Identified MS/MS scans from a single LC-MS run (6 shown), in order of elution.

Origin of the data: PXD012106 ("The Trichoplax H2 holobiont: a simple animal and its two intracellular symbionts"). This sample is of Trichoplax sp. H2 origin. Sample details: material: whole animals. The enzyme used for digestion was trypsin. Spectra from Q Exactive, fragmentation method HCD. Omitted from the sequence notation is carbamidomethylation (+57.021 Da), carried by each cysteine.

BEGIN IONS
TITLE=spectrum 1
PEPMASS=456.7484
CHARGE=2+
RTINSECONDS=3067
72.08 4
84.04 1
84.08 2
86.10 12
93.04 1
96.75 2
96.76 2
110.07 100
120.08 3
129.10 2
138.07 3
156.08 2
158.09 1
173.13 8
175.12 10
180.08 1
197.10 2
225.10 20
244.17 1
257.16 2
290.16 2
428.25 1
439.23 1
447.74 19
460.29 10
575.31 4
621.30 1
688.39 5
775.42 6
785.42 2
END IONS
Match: HSIDSVVR
Probability: 0.99
Other candidates: -
Annotated peaks: 110.07 (imm(H)), 225.10 (b2), 447.74 (precursor-H2O++), 86.10 (imm(L/I)), 175.12 (y1), 460.29 (y4), 775.42 (y7), 688.39 (y6), 575.31 (y5), 72.08 (imm(V)), 257.16 (y2-NH3), 197.10 (a2), 158.09 (y1-NH3), 621.30 (b6-H2O)

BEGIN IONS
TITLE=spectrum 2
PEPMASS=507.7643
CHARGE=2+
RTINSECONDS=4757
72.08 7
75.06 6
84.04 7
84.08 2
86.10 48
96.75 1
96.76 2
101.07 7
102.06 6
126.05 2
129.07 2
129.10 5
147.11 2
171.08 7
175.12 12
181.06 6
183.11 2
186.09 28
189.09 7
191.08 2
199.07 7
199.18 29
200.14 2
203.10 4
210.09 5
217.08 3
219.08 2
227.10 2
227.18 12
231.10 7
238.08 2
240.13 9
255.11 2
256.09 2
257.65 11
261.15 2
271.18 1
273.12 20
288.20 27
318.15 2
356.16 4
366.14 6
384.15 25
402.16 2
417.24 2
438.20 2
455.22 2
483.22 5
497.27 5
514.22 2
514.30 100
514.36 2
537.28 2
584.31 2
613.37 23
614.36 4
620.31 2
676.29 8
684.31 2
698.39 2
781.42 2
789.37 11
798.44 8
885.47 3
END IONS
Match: ESGQVPEIR
Probability: 0.99
Other candidates: -
Annotated peaks: 514.30 (y4), 86.10 (imm(L/I)), 186.09 (internal GQ), 288.20 (y2), 384.15 (b4-H2O), 613.37 (y5), 273.12 (internal SGQ), 175.12 (y1), 257.65 (y4++), 798.44 (y7), 199.07 (b2-H2O), 189.09 (a2), 84.04 (imm(E-H2O)), 101.07 (imm(Q)), 72.08 (imm(V)), 102.06 (a1), 483.22 (b5-H2O), 497.27 (y4-NH3), 217.08 (b2), 885.47 (y8), 227.10 (internal PE), 256.09 (b3-H2O), 781.42 (y7-NH3), 417.24 (y3), 402.16 (b4), 255.11 (internal SGQ-H2O), 271.18 (y2-NH3)

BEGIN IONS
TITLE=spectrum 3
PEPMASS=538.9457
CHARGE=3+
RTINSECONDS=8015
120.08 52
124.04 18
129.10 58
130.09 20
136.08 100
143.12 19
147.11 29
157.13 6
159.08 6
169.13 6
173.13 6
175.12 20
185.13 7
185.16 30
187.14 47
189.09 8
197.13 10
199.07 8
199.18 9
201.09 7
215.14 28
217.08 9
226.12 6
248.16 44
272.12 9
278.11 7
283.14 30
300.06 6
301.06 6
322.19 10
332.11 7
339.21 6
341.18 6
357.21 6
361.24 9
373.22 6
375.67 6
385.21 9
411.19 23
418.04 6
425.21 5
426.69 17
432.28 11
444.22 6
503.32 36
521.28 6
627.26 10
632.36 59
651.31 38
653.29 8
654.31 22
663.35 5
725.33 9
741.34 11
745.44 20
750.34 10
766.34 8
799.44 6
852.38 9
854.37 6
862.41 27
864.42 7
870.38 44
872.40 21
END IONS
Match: KDPPTDSEIEAAITK
Probability: 0.99
Other candidates: -
Annotated peaks: 632.36 (y6), 129.10 (y1-H2O), 870.38 (b8), 248.16 (y2), 503.32 (y5), 147.11 (y1), 411.19 (internal DPPT), 654.31 (b6), 130.09 (y1-NH3), 745.44 (y7), 426.69 (b8-H2O++), 741.34 (b7), 432.28 (y4), 627.26 (internal PPTDSE), 852.38 (b8-H2O), 385.21 (internal IEAA), 272.12 (internal EAA), 361.24 (y3), 332.11 (internal DSE), 373.22 (y7++), 341.18 (b3), 226.12 (b2-H2O)

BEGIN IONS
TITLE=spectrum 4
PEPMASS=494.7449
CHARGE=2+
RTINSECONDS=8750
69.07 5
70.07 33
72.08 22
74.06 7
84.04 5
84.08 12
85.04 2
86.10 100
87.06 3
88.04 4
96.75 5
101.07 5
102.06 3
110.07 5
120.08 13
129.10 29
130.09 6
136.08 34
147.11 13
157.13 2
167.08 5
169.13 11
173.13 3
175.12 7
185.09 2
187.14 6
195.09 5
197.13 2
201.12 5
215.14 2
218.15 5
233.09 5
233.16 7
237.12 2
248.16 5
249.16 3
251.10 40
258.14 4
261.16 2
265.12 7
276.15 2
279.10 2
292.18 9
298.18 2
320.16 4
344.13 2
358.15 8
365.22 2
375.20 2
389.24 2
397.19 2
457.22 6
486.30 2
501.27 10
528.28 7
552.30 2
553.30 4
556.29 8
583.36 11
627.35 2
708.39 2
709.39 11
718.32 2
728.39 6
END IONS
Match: EMTVYFAK
Probability: 0.99
Other candidates: -
Annotated peaks: 136.08 (imm(Y)), 129.10 (y1-H2O), 72.08 (imm(V)), 147.11 (y1), 120.08 (imm(F)), 84.08 (imm(K-NH3)), 528.28 (y4), 74.06 (imm(T)), 130.09 (y1-NH3), 728.39 (y6), 201.12 (y2-NH3), 218.15 (y2), 233.09 (a2), 84.04 (imm(E-H2O)), 102.06 (a1), 365.22 (y3), 627.35 (y5), 344.13 (b3-H2O)

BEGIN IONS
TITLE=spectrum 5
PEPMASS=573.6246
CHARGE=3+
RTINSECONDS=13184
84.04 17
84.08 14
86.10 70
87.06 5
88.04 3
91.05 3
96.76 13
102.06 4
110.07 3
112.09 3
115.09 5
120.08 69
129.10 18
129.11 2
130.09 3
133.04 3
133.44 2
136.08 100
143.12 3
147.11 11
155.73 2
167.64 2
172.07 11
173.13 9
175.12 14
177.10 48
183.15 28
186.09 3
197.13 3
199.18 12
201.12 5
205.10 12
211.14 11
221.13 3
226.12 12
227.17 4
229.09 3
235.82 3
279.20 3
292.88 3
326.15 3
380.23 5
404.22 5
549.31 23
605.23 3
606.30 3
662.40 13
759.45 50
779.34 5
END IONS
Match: NGGPQGQGTYPIFNLR
Probability: 0.90
Other candidates: -
Annotated peaks: 136.08 (imm(Y)), 86.10 (imm(L/I)), 120.08 (imm(F)), 759.45 (y6), 183.15 (internal PI-CO), 549.31 (y4), 84.04 (imm(Q-NH3)), 175.12 (y1), 662.40 (y5), 226.12 (internal PQ), 172.07 (b2), 211.14 (internal PI), 380.23 (y6++), 779.34 (b9-H2O), 87.06 (a1), 186.09 (internal QG), 326.15 (b4), 112.09 (imm(R-NH3)), 229.09 (b3)

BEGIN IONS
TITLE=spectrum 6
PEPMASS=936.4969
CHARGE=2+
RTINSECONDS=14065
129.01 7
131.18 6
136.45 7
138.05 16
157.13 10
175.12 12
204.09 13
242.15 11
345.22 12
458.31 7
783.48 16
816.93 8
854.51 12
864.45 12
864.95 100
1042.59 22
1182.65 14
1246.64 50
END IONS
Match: AIGVDAVGM(ox)STAPEVIVAR
Probability: 0.90
Other candidates: -
Annotated peaks: 1246.64 (y12), 1042.59 (y10), 783.48 (y7), 1182.65 (y12-CH4SO), 854.51 (y8), 345.22 (y3), 175.12 (y1), 242.15 (b3), 157.13 (a2), 458.31 (y4)